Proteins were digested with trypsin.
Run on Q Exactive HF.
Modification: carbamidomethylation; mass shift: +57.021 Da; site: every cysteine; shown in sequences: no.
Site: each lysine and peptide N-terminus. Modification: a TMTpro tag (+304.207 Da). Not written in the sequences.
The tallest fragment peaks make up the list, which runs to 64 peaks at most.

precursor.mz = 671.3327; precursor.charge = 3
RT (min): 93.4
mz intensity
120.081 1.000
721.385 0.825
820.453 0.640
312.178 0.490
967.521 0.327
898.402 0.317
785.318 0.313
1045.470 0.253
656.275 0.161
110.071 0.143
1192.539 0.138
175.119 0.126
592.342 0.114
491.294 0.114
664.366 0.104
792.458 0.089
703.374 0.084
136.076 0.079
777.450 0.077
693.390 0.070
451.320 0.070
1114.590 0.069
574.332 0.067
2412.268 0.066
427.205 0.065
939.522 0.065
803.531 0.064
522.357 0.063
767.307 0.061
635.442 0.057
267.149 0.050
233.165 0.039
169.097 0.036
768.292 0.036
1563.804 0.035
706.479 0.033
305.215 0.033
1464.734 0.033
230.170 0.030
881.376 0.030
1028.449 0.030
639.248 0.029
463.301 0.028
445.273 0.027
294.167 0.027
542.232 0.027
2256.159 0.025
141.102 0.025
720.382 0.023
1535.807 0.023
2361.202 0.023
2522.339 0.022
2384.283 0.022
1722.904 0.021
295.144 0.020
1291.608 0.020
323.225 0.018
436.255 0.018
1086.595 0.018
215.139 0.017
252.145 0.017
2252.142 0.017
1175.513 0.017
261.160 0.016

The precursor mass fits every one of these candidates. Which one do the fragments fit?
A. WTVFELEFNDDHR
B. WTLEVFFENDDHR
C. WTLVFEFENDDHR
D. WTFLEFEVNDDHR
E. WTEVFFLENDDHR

The peptide is WTEVFFLENDDHR (E). Per candidate, the matched b and y ions number 9 for A, 8 for B, 8 for C, 7 for D and 16 for E.

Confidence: 99%
Explained peaks: 175.119: y1+, 312.178: y2+, 427.205: y3+, 542.232: y4+, 656.275: y5+, 785.318: y6+, 898.402: y7+, 1045.470: y8+, 1192.539: y9+, 1291.608: y10+, 491.294: b1+, 592.342: b2+, 721.385: b3+, 820.453: b4+, 967.521: b5+, 1114.590: b6+, 294.167: y2-H2O+, 639.248: y5-NH3+, 767.307: y6-H2O+, 768.292: y6-NH3+, 881.376: y7-NH3+, 1028.449: y8-NH3+, 1175.513: y9-NH3+, 574.332: b2-H2O+, 703.374: b3-H2O+, 463.301: a1+, 693.390: a3+, 792.458: a4+, 939.522: a5+, 1086.595: a6+, 233.165: internal FL-CO, 261.160: internal FL, 267.149: internal FF-CO, 295.144: internal FF, 110.071: Imm-H, 120.081: Imm-F, 305.215: whole tag